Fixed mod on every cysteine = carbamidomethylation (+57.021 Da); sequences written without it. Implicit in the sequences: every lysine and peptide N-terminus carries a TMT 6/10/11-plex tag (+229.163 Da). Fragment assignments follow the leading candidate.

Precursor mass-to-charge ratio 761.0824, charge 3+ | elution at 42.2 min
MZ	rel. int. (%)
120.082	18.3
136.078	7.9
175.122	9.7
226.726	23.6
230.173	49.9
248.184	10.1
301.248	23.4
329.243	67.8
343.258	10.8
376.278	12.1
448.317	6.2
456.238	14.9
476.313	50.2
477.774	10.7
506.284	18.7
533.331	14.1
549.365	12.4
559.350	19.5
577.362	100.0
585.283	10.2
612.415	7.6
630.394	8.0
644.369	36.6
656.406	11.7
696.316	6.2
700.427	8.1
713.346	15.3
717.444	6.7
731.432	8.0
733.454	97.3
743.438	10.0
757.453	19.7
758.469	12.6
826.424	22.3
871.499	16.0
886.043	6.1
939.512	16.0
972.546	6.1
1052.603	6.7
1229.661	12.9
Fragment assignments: y1+ = 175.122 | y4+ = 456.238 | y5+ = 585.283 | y6+ = 713.346 | y7+ = 826.424 | y8+ = 939.512 | y9+ = 1052.603 | b1+ = 343.258 | b3+ = 644.369 | b4+ = 757.453 | b5+ = 871.499 | b6+ = 972.546 | b9+ = 1229.661 | y6-NH3+ = 696.316 | cleaved tag = 230.173 | b4+ iso1 = 758.469
Sequence: LWDINTGAELLLQEGHSR
Reliability: confident, 99%
Other possibilities: none close
Mods: only the fixed ones; Elemental formula: C98[13C]4H162N27[15N]O31; Theoretical neutral mass: 2280.2065 Da; Precursor error: +8.2 ppm; Backbone bonds with an ion: 12 of 17; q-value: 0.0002; Protein: U4/U6 small nuclear ribonucleoprotein PRP4-like protein (LIS, O22212); Species: Arabidopsis thaliana

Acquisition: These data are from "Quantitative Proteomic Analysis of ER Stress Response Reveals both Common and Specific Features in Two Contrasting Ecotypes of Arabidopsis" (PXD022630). The sample was sourced from Arabidopsis thaliana. The protease used was trypsin. Fragmentation: HCD; instrument: Q Exactive.